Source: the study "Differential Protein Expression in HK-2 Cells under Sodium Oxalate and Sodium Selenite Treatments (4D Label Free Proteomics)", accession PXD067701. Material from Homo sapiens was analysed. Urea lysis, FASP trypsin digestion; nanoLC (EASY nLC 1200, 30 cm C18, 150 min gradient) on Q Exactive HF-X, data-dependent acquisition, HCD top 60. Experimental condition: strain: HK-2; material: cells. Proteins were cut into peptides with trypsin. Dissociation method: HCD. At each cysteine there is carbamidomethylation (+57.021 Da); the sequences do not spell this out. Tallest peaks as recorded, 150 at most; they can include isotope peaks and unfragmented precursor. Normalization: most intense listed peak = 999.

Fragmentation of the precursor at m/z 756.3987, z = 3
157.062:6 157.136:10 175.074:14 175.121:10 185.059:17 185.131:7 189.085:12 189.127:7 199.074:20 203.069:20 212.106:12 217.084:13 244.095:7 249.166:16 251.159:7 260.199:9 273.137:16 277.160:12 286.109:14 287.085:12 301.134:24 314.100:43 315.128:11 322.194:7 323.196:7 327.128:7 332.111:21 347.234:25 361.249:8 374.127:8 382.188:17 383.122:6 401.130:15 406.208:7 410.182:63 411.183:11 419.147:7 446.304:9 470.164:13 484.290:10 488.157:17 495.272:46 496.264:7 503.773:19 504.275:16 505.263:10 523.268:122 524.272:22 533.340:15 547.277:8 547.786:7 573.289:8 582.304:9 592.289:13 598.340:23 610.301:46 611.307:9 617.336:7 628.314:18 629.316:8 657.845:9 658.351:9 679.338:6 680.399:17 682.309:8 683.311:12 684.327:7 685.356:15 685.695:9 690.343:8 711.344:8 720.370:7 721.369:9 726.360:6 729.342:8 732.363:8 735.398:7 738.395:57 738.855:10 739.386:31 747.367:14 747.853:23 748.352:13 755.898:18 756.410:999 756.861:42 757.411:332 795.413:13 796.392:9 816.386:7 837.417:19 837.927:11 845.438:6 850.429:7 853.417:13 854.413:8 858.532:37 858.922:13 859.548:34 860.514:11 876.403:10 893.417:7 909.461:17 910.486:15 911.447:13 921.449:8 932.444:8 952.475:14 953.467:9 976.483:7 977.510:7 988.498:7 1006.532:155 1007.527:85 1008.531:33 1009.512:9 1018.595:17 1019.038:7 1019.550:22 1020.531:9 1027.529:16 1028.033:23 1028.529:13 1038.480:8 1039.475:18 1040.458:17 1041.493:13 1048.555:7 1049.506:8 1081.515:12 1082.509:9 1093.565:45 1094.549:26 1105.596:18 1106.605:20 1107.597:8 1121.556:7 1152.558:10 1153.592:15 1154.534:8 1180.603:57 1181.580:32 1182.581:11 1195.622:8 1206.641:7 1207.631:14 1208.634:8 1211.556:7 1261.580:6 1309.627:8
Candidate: ETVGKKEPTGFSLNNPMYVR
Posterior probability: 60%
Peak identities: 175.121: y1, 322.194: b6^2, 503.773: y8^2, 504.275: y8^2 M+1, 505.263: b10-H2O^2, 547.277: y9^2, 739.386: y13-H2O^2, 850.429: b16^2, 876.403: y7-NH3, 988.498: b18-H2O^2, 1006.532: y8, 1007.527: y8 M+1, 1008.531: y8 M+2, 1009.512: b10-H2O, 1019.038: y18^2, 1027.529: b10, 1028.529: b10 M+1, 1093.565: y9
Further peaks fit a co-eluting peptide: DSESSPNDFSVSLK, 2+, precursor 756.36. Ions: 203.069: b2, 260.199: y2, 332.111: b3, 347.234: y3, 419.147: b4, 446.304: y4, 1180.603: y11